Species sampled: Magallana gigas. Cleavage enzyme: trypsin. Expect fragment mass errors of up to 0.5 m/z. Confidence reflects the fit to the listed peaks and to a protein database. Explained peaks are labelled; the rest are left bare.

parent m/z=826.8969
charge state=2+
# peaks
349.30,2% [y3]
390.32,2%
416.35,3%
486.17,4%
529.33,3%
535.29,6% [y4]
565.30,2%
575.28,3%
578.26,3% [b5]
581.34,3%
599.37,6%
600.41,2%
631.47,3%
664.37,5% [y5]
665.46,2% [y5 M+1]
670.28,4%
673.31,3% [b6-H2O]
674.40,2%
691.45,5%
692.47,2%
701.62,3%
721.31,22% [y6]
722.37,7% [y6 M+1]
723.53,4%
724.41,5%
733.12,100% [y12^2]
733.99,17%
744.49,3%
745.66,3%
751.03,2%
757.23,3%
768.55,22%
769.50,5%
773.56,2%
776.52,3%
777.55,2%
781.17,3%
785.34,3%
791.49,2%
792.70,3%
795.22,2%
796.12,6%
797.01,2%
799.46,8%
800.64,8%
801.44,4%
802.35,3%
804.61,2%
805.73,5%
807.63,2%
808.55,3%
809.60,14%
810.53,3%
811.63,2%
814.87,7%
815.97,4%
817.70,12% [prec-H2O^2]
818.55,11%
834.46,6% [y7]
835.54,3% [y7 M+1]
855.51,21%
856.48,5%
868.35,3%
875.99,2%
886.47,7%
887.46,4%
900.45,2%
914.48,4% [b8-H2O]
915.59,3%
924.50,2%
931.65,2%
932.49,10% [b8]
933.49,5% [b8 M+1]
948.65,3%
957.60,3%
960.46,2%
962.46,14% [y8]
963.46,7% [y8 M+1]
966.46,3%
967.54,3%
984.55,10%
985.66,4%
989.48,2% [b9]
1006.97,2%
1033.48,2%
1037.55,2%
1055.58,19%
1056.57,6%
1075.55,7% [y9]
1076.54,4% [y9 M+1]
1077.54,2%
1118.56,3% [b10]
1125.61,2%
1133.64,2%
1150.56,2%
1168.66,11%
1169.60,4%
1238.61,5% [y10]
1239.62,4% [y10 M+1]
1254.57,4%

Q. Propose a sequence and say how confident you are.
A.
* TSPEYIQIGEWSSR (confidence 99%)

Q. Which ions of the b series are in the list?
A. b5, b8, b9 and b10.